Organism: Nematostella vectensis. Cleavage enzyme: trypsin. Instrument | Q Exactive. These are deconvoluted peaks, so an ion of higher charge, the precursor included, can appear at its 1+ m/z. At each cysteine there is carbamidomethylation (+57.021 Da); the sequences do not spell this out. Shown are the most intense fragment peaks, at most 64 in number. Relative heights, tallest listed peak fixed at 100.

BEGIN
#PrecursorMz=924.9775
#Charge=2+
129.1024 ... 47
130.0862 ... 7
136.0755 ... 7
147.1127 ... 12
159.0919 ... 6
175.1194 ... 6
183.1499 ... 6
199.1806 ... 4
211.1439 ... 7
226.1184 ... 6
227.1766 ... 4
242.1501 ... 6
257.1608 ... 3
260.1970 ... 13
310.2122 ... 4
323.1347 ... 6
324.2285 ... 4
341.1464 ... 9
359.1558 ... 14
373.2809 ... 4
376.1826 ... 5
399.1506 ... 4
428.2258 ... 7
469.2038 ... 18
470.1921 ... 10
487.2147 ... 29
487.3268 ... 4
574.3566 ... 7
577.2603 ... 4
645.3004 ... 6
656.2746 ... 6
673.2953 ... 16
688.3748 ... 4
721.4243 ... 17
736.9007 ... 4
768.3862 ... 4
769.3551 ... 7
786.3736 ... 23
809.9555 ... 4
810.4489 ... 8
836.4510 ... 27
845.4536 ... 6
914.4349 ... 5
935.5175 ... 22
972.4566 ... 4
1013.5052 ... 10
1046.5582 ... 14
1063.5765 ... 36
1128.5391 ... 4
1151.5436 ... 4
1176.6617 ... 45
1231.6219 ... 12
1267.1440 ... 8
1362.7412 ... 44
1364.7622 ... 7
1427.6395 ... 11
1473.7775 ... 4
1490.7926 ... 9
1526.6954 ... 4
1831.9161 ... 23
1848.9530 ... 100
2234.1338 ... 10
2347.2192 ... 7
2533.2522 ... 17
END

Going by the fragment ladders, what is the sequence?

Precursor m/z 924.9775, charge 2+, neutral mass 1847.940 Da.

y ladder, starting at 19.018 for water plus a proton, read from the C-terminus:
y1 147.1127: +128.0949 = K
y2 260.1970: +113.0843 = L/I
y3 373.2809: +113.0839 = L/I
y4 487.3268: +114.0459 = N
y5 574.3566: +87.0298 = S
y6 721.4243: +147.0677 = F
y7 836.4510: +115.0267 = D
y8 935.5175: +99.0665 = V
y9 1063.5765: +128.0590 = Q
y10 1176.6617: +113.0852 = L/I
y11 1362.7412: +186.0795 = W
y12 1490.7926: +128.0514 = Q
Gap between the last y ion and the whole peptide (MH+): 358.16 = a gap, left open

b series, N-terminal residue first, counted from a proton (1.007):
b 359.1558: +358.1485 = a gap, left open
b 487.2147: +128.0589 = Q
b 673.2953: +186.0806 = W
b 786.3736: +113.0783 = L/I
b 914.4349: +128.0613 = Q
b 1013.5052: +99.0703 = V
b 1128.5391: +115.0339 = D

Together the steps give <358.1485>QWLQVDFSNLLK, with each open stretch written as its mass. I and L are not distinguished.

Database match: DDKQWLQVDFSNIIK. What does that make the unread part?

Gap 358.1485 -> DDK (358.149)
Total: 1847.942 Da calculated, 1847.940 Da from the precursor.

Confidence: very high, 99%
Annotation: 1848.9530 (parent), 129.1024 (y1-H2O), 1176.6617 (y10), 1362.7412 (y11), 1063.5765 (y9), 487.2147 (b4), 836.4510 (y7), 786.3736 (b6), 935.5175 (y8), 469.2038 (b4-H2O), 721.4243 (y6), 673.2953 (b5), 1046.5582 (y9-NH3), 359.1558 (b3), 260.1970 (y2), 147.1127 (y1), 470.1921 (b4-NH3), 1013.5052 (b8), 341.1464 (b3-H2O), 1490.7926 (y12), 769.3551 (b6-NH3), 574.3566 (y5), 130.0862 (y1-NH3), 428.2258 (internal QWL), 645.3004 (a5), 242.1501 (internal LQ), 159.0919 (immonium W), 914.4349 (b7), 809.9555 (y13++), 1473.7775 (y12-NH3), 1128.5391 (b9), 373.2809 (y3), 199.1806 (internal II-CO), 487.3268 (y4), 736.9007 (y12-H2O++), 227.1766 (internal II), 257.1608 (internal KQ)